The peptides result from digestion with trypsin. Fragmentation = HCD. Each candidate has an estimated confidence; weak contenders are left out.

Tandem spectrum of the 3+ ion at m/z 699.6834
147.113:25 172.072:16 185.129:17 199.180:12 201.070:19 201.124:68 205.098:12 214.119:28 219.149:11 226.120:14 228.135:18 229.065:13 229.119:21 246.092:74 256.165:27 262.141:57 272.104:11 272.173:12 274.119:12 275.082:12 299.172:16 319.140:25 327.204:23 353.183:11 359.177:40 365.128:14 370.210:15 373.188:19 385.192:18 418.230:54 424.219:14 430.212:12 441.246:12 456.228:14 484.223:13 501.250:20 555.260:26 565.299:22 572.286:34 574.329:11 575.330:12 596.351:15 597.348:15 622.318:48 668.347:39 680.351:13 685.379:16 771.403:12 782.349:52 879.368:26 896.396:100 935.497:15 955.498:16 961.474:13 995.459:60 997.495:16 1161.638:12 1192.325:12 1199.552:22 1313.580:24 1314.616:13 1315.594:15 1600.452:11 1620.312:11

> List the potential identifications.
MNLAAALVNGFVNC(cam)GFGVDK (0.99)

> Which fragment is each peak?
y1+ at 147.113, NG internal at 172.072, LA internal at 185.129, GF internal at 205.098, VN internal at 214.119, NL internal at 228.135, b2-NH3+ at 229.065, b2+ at 246.092, LAA internal at 256.165, y2+ at 262.141, NC(cam) internal at 275.082, NLA internal at 299.172, NGF internal at 319.140, LVN internal at 327.204, b3+ at 359.177, C(cam)GF internal at 365.128, NLAA internal at 370.210, y4+ at 418.230, b4+ at 430.212, b5-NH3+ at 484.223, b5+ at 501.250, b6-NH3+ at 555.260, y5+ at 565.299, b6+ at 572.286, y6+ at 622.318, b7-NH3+ at 668.347, b7+ at 685.379, y7+ at 782.349, y8-NH3+ at 879.368, y8+ at 896.396, b10+ at 955.498, y9+ at 995.459, y11+ at 1199.552, y12+ at 1313.580

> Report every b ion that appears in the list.
b2, b3, b4, b5, b6, b7 and b10.